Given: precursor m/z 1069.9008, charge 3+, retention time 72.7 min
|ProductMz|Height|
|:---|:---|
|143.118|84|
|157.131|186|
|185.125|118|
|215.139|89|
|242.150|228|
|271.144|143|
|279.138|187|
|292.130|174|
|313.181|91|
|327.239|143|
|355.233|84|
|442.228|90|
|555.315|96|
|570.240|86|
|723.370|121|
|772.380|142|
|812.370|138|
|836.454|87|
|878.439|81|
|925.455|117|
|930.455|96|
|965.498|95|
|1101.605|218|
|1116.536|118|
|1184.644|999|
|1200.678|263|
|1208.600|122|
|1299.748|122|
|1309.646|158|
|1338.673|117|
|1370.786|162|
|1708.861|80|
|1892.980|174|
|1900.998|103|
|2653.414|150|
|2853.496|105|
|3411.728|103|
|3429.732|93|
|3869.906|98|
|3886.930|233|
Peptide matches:
1. AIGIAEPLSLHVDTYGTATIPDEEVIEIIK	60%
Measured neutral mass: 3206.681 Da
Assignments: y10 at 1184.644; y24 at 2653.414; y26 at 2853.496; b2 at 185.125; b3 at 242.150; b4 at 355.233; b6 at 555.315; b19-H2O at 1892.980; a2 at 157.131; a4 at 327.239; internal-PDEEV at 570.240

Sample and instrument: Proteins were subjected to digestion with trypsin.